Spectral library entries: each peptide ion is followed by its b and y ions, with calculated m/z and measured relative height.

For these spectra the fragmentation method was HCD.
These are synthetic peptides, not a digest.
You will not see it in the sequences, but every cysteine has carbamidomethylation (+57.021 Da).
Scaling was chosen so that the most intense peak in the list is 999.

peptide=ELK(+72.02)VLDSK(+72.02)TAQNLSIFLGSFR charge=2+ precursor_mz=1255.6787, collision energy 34
```text
175.119: 464 = y1
443.250: 999 = b3
466.241: 468 = y4
579.325: 367 = y5
726.393: 786 = y6
839.477: 246 = y7
926.509: 444 = y8
1039.594: 231 = y9
1352.732: 367 = y12
1453.780: 622 = y13
1740.928: 336 = y15
```

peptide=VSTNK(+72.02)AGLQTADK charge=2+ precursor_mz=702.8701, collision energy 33
```text
147.113: 115 = y1
187.108: 125 = b2
262.140: 134 = y2
288.155: 11 = b3
333.177: 150 = y3
338.187: 13 = y6++
402.198: 40 = b4
434.225: 260 = y4
502.275: 78 = y9++
559.296: 43 = y10++
562.283: 160 = y5
602.314: 90 = b5
609.820: 24 = y11++
673.352: 27 = b6
675.367: 119 = y6
730.373: 13 = b7
732.389: 859 = y7
803.426: 999 = y8
843.457: 12 = b8
1003.542: 330 = y9
1117.585: 233 = y10
1218.632: 149 = y11
1305.664: 104 = y12
```

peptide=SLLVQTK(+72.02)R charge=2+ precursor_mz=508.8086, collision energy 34
```text
175.119: 234 = y1
201.123: 753 = b2
302.674: 12 = y4++
314.207: 301 = b3
352.208: 27 = y5++
375.235: 62 = y2
408.751: 14 = y6++
413.276: 13 = b4
465.293: 8 = y7++
476.283: 293 = y3
604.341: 972 = y4
703.410: 999 = y5
816.494: 798 = y6
```